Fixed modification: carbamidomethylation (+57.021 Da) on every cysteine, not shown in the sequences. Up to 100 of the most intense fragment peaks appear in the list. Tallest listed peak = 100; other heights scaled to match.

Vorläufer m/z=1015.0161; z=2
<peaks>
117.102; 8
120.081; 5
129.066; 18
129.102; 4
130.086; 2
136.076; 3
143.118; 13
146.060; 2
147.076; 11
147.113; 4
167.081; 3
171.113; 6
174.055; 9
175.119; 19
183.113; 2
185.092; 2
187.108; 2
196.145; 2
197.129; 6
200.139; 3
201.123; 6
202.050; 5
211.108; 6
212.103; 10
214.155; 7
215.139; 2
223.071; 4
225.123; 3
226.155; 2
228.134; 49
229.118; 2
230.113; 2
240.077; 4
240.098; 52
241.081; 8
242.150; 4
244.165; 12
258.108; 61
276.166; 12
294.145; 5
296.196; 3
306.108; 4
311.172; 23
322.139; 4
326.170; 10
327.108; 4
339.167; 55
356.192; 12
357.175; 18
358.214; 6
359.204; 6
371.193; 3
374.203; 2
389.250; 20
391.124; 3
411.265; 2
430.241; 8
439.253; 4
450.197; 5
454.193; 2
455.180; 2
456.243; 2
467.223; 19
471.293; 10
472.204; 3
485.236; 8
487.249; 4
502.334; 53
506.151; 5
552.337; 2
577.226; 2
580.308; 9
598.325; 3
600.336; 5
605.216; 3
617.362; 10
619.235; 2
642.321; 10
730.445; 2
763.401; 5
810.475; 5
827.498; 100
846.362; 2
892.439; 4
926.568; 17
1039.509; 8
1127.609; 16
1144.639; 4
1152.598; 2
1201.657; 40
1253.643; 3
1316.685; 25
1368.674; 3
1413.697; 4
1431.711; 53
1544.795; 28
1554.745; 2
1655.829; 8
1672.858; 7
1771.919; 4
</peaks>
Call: EQVQIDDGW[Dioxidation]VPLDILTR
Confidence: 90%
Modifications: dioxidation on W9; Chemical formula: C89H141N23O31; Calculated monoisotopic mass: 2028.0164 Da; Precursor error: +0.6 ppm; Intensity explained: 74%; Cleavages seen: 15 of 16; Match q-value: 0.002; Precursor neutral mass: 2028.018 Da; Order taken from the database: E1-Q2
Annotated peaks: {"175.119": "y1", "197.129": "int(VP)", "200.139": "int(QV-CO)", "201.123": "int(ID-CO)", "214.155": "int(QI-CO)", "215.139": "int(LT)", "228.134": "int(QV)", "229.118": "int(ID)", "230.113": "a2", "240.098": "b2-H2O", "241.081": "b2-NH3", "242.150": "int(QI)", "258.108": "b2", "276.166": "y2", "326.170": "int(PLD)", "339.167": "b3-H2O", "356.192": "int(QVQ)", "357.175": "b3", "389.250": "y3", "391.124": "int(DGW[Dioxidation])", "439.253": "int(PLDI)", "456.243": "int(VQID)", "467.223": "b4-H2O", "472.204": "int(QIDD)", "485.236": "b4", "502.334": "y4", "506.151": "int(DDGW[Dioxidation])", "552.337": "int(PLDIL)", "580.308": "b5-H2O", "598.325": "b5", "600.336": "y5-NH3", "617.362": "y5", "730.445": "y6", "810.475": "y7-NH3", "827.498": "y7", "926.568": "y8", "1127.609": "y9-NH3", "1144.639": "y9", "1201.657": "y10", "1316.685": "y11", "1413.697": "y12-H2O", "1431.711": "y12", "1544.795": "y13", "1655.829": "y14-NH3", "1672.858": "y14", "1771.919": "y15"}

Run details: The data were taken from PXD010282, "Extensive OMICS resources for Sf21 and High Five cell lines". Species listed for the study: Spodoptera frugiperda and Trichoplusia ni. Conditions of this sample: strain: Sf21; material: cells; extract: tryptic peptides, high pH reversed-phase prefractionated; method: MaxQuant Andromeda peak list, HCD FTMS. Digest: trypsin. Peaks come from MaxQuant's processed lists, in which most multiply charged fragments are given as 1+.